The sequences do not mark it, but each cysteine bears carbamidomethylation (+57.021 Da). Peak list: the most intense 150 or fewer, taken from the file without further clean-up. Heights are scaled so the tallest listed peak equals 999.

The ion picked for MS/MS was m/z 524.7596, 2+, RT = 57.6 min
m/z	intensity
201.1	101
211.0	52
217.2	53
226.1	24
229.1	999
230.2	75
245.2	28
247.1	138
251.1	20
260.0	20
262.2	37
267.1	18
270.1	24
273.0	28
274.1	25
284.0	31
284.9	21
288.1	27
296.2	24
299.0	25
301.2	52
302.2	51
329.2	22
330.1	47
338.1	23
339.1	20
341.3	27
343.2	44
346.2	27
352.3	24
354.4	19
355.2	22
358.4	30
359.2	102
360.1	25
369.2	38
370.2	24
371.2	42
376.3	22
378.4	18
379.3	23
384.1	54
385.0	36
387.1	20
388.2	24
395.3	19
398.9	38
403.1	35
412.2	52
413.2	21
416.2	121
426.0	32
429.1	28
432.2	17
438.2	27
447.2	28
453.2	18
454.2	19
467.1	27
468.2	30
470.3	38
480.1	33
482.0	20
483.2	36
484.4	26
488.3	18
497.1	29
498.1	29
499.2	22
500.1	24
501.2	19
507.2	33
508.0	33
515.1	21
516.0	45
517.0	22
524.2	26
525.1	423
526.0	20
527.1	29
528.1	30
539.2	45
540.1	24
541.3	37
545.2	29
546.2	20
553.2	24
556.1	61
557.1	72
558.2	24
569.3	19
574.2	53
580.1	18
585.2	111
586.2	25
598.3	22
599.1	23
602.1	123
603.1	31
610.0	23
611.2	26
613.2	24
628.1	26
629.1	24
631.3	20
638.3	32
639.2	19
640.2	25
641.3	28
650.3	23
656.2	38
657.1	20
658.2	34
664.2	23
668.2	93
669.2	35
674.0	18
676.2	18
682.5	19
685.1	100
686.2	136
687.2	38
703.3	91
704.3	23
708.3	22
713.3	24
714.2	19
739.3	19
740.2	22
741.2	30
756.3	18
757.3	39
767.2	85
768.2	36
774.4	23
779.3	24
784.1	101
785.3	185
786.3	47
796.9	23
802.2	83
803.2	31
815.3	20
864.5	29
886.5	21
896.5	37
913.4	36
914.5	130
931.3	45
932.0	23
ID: GPFNWTVEV
Reliability: almost certain, 99%
Mods: none; Calculated monoisotopic mass: 1047.5025 Da; Precursor mass error: +2.0 ppm; Bond coverage: 4 of 8; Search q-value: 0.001; Taxon: Bacillus subtilis; Stretches of unproven order: G1-N4, E8-V9
Peak identities:
229.1 y2-H2O
247.1 y2
346.2 y3
416.2 b4
447.2 y4
585.2 b5-NH3
586.2 b5-NH3 13C
602.1 b5
603.1 b5 13C
686.2 b6-NH3
687.2 b6-NH3 13C
703.3 b6
704.3 b6 13C
785.3 b7-NH3
786.3 b7-NH3 13C
802.2 b7
803.2 b7 13C
913.4 b8-H2O

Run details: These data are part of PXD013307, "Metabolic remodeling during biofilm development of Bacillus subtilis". The sample under study is from Bacillus subtilis subsp. subtilis NCIB 3610 = ATCC 6051 = DSM 10. Sample conditions: strain: NCIB 3610; material: pellicle biofilm cells; time: 32 h. Digestion was done with trypsin. Ions fragmented via HCD. MS2 resolution: low (0.5 m/z tolerance).